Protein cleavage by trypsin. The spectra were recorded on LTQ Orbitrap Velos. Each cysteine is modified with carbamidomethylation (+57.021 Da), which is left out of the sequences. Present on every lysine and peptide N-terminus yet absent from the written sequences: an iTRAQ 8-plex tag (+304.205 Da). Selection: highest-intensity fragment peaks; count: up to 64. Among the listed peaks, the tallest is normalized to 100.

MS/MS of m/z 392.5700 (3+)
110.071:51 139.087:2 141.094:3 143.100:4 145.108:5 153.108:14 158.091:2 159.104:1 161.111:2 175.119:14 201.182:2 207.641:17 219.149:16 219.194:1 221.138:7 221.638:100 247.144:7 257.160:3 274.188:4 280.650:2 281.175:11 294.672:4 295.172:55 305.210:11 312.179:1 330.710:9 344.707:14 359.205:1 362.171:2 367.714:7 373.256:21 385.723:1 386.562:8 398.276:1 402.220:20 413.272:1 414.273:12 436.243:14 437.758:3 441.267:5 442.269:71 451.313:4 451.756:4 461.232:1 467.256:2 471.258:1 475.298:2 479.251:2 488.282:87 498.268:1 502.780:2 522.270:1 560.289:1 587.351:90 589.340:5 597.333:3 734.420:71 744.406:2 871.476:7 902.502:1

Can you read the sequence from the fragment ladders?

Precursor m/z 392.5700, charge 3+, neutral mass 1174.688 Da.

y ladder, read from the C-terminal end, beginning with water plus a proton (19.018):
y1 175.119: +156.101 = R
y2 274.188: +99.069 = V
y3 373.256: +99.068 = V
y4 488.282: +115.026 = D
y5 587.351: +99.069 = V
y6 734.420: +147.069 = F
Last y -> MH+ (whole peptide): 441.28 = H with the terminal +304.21

b fragments, read from the N-terminus, starting with one proton (1.007):
b1 442.269: +441.262 = H with the terminal +304.21
b2 589.340: +147.071 = F
b(n) 902.502: +313.162 = residues not identified by this step
(MH+ - H2O) less the final b ion: 255.18 = maybe R + V; order not shown

The peptide matched here is HFVDVVR; its mass is calculated as 1174.677 Da.

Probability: 0.90
Identified fragments: imm H at 110.071, y1-NH3 at 158.091, y1 at 175.119, int FV-CO at 219.149, b1(2+) at 221.638, int FV at 247.144, y2-NH3 at 257.160, y2 at 274.188, b2(2+) at 295.172, cleaved tag at 305.210, b3(2+) at 344.707, y6-NH3(2+) at 359.205, int FVD at 362.171, y6(2+) at 367.714, y3 at 373.256, p-H2O(3+) at 386.562, b4(2+) at 402.220, a1 at 414.273, b1 at 442.269, b5(2+) at 451.756, y4-NH3 at 471.258, y4 at 488.282, y5 at 587.351, b2 at 589.340, y6 at 734.420, b5 at 902.502